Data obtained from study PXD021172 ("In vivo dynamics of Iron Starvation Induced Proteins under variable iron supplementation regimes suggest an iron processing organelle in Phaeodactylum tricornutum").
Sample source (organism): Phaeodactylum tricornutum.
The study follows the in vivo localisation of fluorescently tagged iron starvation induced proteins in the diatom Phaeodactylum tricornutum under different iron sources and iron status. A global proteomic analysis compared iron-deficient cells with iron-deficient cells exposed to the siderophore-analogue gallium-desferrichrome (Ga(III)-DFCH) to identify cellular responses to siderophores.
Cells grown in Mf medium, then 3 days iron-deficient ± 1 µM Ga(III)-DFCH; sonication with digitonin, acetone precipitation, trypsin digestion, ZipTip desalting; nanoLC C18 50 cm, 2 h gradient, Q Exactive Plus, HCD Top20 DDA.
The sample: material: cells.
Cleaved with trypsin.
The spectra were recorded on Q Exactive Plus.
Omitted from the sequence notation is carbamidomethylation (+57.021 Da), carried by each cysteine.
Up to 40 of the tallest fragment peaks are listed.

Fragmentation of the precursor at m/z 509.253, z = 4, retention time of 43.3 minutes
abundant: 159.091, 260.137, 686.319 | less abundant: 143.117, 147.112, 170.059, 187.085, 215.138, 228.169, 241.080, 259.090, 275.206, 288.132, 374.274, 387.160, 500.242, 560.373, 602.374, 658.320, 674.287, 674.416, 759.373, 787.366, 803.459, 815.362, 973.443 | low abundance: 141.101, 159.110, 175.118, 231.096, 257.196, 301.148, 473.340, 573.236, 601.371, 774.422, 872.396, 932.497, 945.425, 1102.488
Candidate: TWDRDLWEEENSVVKK
How sure: high
Modified residues: none
Explained intensity: 71%
From protein: Thioredoxin domain-containing protein (PTTT1_LOCUS42980, A0A8J9TVJ6)
Position in protein: 7-22
Protein's organism: Phaeodactylum tricornutum
Order not shown by the fragments: T1-W2, D3-D5
Matched peaks: {"Imm-W": 159.091, "a2": 260.137, "y2": 275.206, "b6": 787.366, "y3": 374.274, "y1": 147.112, "b5": 674.287, "y5": 560.373, "internal-VK": 228.169, "b7": 973.443, "internal-DRDL": 500.242, "internal-EE-H2O": 241.080, "y6": 674.416, "internal-DRD": 387.160, "a6": 759.373, "b2": 288.132, "y7": 803.459, "internal-EE": 259.090, "y8": 932.497, "y4": 473.340, "b8": 1102.488, "internal-WDRD": 573.236, "y2-H2O": 257.196, "internal-NSV": 301.148, "internal-EE-CO": 231.096}